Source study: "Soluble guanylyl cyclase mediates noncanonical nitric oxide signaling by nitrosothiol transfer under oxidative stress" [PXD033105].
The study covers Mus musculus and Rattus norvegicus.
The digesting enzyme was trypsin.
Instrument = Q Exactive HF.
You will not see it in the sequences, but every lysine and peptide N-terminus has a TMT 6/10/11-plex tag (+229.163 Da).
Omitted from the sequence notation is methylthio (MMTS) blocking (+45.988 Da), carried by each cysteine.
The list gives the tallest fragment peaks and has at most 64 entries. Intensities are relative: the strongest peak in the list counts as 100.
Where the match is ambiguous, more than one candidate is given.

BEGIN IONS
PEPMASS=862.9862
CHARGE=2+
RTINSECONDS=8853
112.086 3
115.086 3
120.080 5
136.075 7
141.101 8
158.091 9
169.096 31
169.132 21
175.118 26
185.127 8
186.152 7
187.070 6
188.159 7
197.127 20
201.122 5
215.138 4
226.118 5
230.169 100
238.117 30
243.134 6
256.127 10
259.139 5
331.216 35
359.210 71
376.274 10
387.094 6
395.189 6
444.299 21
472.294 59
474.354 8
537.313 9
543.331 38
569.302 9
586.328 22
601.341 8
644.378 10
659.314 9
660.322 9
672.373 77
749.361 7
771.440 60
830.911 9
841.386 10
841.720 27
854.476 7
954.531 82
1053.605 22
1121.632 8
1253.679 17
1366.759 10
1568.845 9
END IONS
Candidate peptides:
1) ELAEVPASIPVNTR: 99%
Mods: only the fixed ones
Elemental formula: C73[13C]4H130N19[15N]O24
Calculated mass: 1723.9671 Da
Precursor mass error: -5.4 ppm
Cleavages seen: 7 of 13
Measured neutral mass: 1723.958 Da
Order taken from the database: P6-I9, P10-T13
Peak labels:
mz,ion
112.086,imm R-NH3
141.101,PA-CO internal
158.091,y1-NH3+
169.096,PA internal
169.132,VP-CO internal
175.118,y1+
185.127,LA internal
197.127,VP internal
201.122,SI internal
230.169,whole tag
238.117,PAS-H2O internal
256.127,PAS internal
259.139,y2-NH3+
331.216,a1+
359.210,b1+
444.299,a2+
472.294,b2+
543.331,b3+
569.302,y5-NH3+
586.328,y5+
644.378,a4+
672.373,b4+
771.440,b5+
854.476,precursor-NH3++
954.531,y9+
1053.605,y10+
1121.632,b9-H2O+
1253.679,y12+
1366.759,y13+